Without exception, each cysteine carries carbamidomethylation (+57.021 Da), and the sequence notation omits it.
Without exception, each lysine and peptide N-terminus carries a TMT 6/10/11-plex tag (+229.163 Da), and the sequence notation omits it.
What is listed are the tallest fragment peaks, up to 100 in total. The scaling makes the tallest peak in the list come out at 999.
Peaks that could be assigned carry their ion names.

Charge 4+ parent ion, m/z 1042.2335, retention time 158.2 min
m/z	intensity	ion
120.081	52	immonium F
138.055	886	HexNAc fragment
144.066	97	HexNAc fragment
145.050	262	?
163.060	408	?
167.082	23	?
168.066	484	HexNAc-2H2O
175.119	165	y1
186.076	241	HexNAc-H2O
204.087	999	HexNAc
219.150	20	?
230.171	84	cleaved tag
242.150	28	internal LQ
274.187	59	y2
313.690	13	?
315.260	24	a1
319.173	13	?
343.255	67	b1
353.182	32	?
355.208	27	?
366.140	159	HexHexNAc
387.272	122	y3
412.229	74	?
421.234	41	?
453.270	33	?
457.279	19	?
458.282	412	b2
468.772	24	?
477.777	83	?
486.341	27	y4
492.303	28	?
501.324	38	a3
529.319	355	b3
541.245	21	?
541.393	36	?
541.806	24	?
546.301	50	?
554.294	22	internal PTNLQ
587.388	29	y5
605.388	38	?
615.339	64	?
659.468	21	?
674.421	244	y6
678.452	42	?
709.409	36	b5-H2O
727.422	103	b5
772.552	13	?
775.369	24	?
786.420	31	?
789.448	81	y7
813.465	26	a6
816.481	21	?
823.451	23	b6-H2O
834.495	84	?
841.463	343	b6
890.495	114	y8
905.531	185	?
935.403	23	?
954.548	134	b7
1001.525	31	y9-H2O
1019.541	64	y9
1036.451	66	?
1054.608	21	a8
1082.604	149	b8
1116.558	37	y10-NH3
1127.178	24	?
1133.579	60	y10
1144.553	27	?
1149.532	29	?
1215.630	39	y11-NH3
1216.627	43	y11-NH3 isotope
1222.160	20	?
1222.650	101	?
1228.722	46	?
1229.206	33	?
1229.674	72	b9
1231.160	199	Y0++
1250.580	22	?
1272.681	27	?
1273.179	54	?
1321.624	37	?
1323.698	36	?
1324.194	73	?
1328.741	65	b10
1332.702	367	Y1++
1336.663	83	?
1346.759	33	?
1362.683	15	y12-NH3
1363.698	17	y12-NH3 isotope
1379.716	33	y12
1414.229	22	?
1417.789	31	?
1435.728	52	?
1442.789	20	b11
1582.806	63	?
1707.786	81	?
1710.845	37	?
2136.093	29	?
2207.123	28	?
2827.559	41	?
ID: LDAPTNLQFVN[Glycan:HexNAc2Hex8]ETDSTVLVR selected as M+2 [very likely, 90%]
Mods: an N-glycan of composition HexNAc2Hex8 on N11
Matched intensity: 70%
Cleavages seen: 18 of 19
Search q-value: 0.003
Organism: Homo sapiens

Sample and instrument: The sample originates from Homo sapiens. Conditions of this sample: material: lung tissue; clinical group: never-smoker lung adenocarcinoma without EGFR or ALK alteration; extract: tryptic peptides, high-pH reversed-phase fraction, global proteome; fraction: 8. Digestion was done with trypsin. Measured on Q Exactive (HCD).